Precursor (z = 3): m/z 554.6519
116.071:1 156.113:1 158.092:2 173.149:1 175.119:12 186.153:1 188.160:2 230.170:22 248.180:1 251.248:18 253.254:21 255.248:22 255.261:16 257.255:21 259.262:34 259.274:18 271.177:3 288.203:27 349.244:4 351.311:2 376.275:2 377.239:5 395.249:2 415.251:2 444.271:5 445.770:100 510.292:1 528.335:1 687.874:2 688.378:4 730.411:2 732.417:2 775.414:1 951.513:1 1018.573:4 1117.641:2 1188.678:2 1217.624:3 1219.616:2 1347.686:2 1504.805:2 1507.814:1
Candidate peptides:
  (tmt)-GK(tmt)QDMVAADIR (very high, 99%)
Elemental formula: C65[13C]8H126N18[15N]2O21S | Calculated monoisotopic mass: 1660.9336 Da | Precursor error: +0.2 ppm | Backbone bonds with an ion: 7 of 10 | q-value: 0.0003 | Protein: Vitellogenin domain-containing protein (MGAL_10B060088, A0A8B6F476) | Residues: 2636-2646 | Taxon: Mytilus galloprovincialis | Neutral mass: 1660.934 Da
Peak assignments:
116.071 1 ?
156.113 1 ?
158.092 2 y1-NH3
173.149 1 ?
175.119 12 y1
186.153 1 ?
188.160 2 ?
230.170 22 tag ion
248.180 1 ?
251.248 18 ?
253.254 21 ?
255.248 22 ?
255.261 16 ?
257.255 21 ?
259.262 34 ?
259.274 18 ?
271.177 3 y2-NH3
288.203 27 y2
349.244 4 ?
351.311 2 ?
376.275 2 ?
377.239 5 ?
395.249 2 ?
415.251 2 ?
444.271 5 b4(2+)
445.770 100 ?
510.292 1 ?
528.335 1 ?
687.874 2 b9(2+)
688.378 4 y10(2+)
730.411 2 ?
732.417 2 ?
775.414 1 y7
951.513 1 ?
1018.573 4 b5
1117.641 2 b6
1188.678 2 b7
1217.624 3 ?
1219.616 2 ?
1347.686 2 ?
1504.805 2 ?
1507.814 1 ?

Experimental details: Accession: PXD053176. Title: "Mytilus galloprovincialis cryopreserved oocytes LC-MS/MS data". Sample source (organism): Mytilus galloprovincialis. Recorded for this sample: material: oocytes; multiplexed conditions: seawater control, DMSO 1.5 M, ethylene glycol 1.5 M, each cryoprotectant with flash freezing or monitored slow freezing; fraction: 4. Proteolysis: trypsin. Instrument: LTQ Orbitrap Elite.